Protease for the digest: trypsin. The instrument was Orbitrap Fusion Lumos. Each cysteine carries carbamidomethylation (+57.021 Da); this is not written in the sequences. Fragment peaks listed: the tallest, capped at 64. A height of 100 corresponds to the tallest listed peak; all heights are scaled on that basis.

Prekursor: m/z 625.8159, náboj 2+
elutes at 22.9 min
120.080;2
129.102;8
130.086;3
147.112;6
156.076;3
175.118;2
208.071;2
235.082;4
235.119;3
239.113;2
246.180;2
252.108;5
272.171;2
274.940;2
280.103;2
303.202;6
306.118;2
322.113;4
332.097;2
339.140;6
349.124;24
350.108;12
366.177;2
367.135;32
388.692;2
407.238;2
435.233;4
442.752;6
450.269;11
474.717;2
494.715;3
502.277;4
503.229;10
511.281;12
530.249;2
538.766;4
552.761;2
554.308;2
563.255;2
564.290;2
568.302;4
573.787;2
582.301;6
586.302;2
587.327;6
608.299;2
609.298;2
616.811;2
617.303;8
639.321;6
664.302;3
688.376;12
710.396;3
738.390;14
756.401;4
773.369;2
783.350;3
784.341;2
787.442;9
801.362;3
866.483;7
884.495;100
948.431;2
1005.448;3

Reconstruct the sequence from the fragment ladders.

With a charge of 2+, the precursor at m/z 625.8159 amounts to 1249.617 Da as a neutral molecule.

Take water plus a proton (19.018) as the start and read the y series from the C-terminus:
y1 147.112: +128.094 = K
y2 246.180: +99.068 = V
y3 303.202: +57.022 = G
y4 450.269: +147.067 = F
y5 587.327: +137.058 = H
y6 688.376: +101.049 = T
y7 787.442: +99.066 = V
y8 884.495: +97.053 = P
Intact peptide (MH+) less the final y ion: 366.13 = a gap of unknown composition

b series read N-terminus first; origin at a proton (1.007):
b? 367.135: +366.128 = a gap of unknown composition
b? 563.255: +196.120 = a gap that could be P + V
b? 664.302: +101.047 = T
b? 801.362: +137.060 = H
b? 948.431: +147.069 = F
b? 1005.448: +57.017 = G
From the end of the b ladder to the whole peptide (MH+, less water): 227.17 = a gap that could be K + V

From these steps alone: [gap 366.128]PVTHFGVK.

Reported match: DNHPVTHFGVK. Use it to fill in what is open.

Gap 366.128 -> DNH (366.129)
Peptide mass: 1249.620 Da (calculated).

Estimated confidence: secure
Interpreted peaks: 120.080 immonium F; 129.102 y1-H2O+; 130.086 y1-NH3+; 147.112 y1+; 235.119 HP internal; 239.113 TH internal; 246.180 y2+; 252.108 NH internal; 303.202 y3+; 339.140 a3+; 349.124 b3-H2O+; 350.108 b3-NH3+; 367.135 b3+; 435.233 HPVT internal; 442.752 y8++; 450.269 y4+; 474.717 b8++; 494.715 b9-NH3++; 502.277 y9-H2O++; 503.229 b9++; 511.281 y9++; 552.761 b10++; 563.255 b5+; 568.302 y10++; 582.301 PVTHF internal; 587.327 y5+; 616.811 parent-H2O++; 617.303 parent-NH3++; 639.321 PVTHFG internal; 664.302 b6+; 688.376 y6+; 773.369 a7+; 783.350 b7-H2O+; 784.341 b7-NH3+; 787.442 y7+; 801.362 b7+; 866.483 y8-H2O+; 884.495 y8+; 948.431 b8+; 1005.448 b9+